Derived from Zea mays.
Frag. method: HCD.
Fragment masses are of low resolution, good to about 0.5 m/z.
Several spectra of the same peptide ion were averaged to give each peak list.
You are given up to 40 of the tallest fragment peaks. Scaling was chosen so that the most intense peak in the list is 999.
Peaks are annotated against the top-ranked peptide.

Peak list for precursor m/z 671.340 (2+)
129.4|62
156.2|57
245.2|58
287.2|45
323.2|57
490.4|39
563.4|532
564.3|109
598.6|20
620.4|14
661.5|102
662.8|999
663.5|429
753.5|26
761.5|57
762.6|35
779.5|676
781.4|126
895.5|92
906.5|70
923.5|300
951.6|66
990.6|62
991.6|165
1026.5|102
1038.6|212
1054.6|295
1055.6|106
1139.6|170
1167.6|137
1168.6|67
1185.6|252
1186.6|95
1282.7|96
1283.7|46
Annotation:
490.4 y4+
779.5 y7+
951.6 y9+
1038.6 y10+
1185.6 y11+
563.4 b5+
781.4 b7+
923.5 b9+
1054.6 b10+
1167.6 b11+
761.5 y7-H2O+
287.2 b2-NH3+
906.5 b9-NH3+
129.4 a1+
753.5 a7+
895.5 a9+
1026.5 a10+
1139.6 a11+
662.8 precursor-H2O++
564.3 b5+ isotope
1055.6 b10+ isotope
1186.6 y11+ isotope
Ranking:
#1 RFSGDFAAAMIR, 0.99
Modifications: none | Formula: C59H92N18O16S | Calculated monoisotopic mass: 1340.6659 Da | Matched intensity: 79% | Order not fixed by the main ion series: G4-D5, F6-A7